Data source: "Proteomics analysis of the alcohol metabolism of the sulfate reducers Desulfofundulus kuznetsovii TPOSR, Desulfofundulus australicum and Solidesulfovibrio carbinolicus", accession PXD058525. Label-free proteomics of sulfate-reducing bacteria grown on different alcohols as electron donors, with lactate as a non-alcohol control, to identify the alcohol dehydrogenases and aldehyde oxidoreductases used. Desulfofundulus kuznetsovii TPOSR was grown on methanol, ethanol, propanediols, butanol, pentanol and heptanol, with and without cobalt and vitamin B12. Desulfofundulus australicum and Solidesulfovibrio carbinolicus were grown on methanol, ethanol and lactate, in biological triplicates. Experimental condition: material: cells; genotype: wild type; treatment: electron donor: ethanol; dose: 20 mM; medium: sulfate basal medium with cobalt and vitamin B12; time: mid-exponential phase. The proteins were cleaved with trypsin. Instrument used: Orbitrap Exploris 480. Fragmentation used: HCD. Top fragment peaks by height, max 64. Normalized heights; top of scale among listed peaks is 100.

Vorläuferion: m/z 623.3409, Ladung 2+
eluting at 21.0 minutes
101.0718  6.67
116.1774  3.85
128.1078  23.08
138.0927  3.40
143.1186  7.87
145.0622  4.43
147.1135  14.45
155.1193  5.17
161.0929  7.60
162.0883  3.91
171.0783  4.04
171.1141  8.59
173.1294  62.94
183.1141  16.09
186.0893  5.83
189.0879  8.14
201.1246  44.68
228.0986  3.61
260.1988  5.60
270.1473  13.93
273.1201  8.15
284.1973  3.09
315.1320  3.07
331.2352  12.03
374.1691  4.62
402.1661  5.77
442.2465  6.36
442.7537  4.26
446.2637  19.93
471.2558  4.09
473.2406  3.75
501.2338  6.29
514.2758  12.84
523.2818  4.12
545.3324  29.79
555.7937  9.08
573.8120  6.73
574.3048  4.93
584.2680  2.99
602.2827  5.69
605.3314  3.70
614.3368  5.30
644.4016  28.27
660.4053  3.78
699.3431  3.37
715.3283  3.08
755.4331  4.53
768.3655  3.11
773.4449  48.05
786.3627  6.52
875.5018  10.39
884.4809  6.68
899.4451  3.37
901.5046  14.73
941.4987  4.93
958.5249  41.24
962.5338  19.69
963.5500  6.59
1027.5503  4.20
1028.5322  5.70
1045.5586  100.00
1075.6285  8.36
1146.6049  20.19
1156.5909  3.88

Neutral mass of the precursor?
1244.667 Da. Working: subtract the proton mass 1.00728 from the m/z, then multiply by 2.

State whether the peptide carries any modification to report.
The answer is no.

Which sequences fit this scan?
1. VTSGQEVVDAIK 0.99

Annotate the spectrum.
ion	m/z
y(1)+	147.11
y(2)+	260.20
y(3)+	331.24
y(4)+	446.26
y(5)+	545.33
y(6)+	644.40
y(7)+	773.44
y(8)+	901.50
y(9)+	958.52
y(10)+	1045.56
y(10)++	523.28
y(11)+	1146.60
y(11)++	573.81
b(2)+	201.12
b(5)+	473.24
b(6)+	602.28
y(7)-H2O+	755.43
y(8)-NH3+	884.48
y(8)-H2O++	442.25
y(9)-NH3+	941.50
y(9)-NH3++	471.26
y(10)-H2O+	1027.55
y(10)-NH3+	1028.53
y(10)-H2O++	514.28
b(2)-H2O+	183.11
b(3)-H2O+	270.15
b(6)-H2O+	584.27
a(2)+	173.13
prec-H2O++	614.34
int. SG	145.06
int. TS-CO	161.09
int. TS-H2O	171.08
int. GQ	186.09
int. TS	189.09
int. SGQ	273.12
int. GQE	315.13
int. TSGQ	374.17
int. SGQE	402.17
imm. Q	101.07
Further peaks fit a co-eluting peptide: AVISTNGTLITR, 2+, precursor 623.36. Ions: b(2)+ 171.11, b(3)+ 284.20, y(6)+ 660.41, y(8)+ 875.50, y(9)+ 962.53